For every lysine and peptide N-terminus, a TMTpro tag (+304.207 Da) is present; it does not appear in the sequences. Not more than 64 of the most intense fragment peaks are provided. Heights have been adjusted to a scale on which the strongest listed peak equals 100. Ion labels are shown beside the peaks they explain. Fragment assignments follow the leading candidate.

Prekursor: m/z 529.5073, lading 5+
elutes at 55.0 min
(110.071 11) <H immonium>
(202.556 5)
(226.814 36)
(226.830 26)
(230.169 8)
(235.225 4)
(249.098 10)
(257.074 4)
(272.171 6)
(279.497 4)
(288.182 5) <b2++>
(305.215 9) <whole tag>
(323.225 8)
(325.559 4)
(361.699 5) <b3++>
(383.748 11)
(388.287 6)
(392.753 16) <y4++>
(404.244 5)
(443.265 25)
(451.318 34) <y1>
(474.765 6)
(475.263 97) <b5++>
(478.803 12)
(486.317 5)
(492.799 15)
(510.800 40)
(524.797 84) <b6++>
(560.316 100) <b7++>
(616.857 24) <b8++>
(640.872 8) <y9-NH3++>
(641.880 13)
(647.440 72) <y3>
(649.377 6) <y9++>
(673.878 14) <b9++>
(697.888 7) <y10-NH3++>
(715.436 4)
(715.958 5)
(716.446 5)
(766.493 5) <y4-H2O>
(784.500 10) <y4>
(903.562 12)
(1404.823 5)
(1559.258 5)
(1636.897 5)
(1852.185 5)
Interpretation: RNM[+15.9949]INVALNNGTLQHPVK
Est. probability: 99%
Modifications: oxidation on M3
Molecular formula: C102[13C]14H197N31[15N]4O32S
Theoretical neutral mass: 2642.4936 Da
Precursor mass error: +2.5 ppm
Matched intensity: 63%
Backbone bonds with an ion: 10 of 17
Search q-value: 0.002
Precursor neutral mass: 2642.500 Da
Order not shown by the fragments: R1-N2, I4-N5, N10-Q14, P16-V17

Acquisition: Proteins were subjected to digestion with trypsin. The mass spectrometer used for acquisition was Orbitrap Fusion Lumos.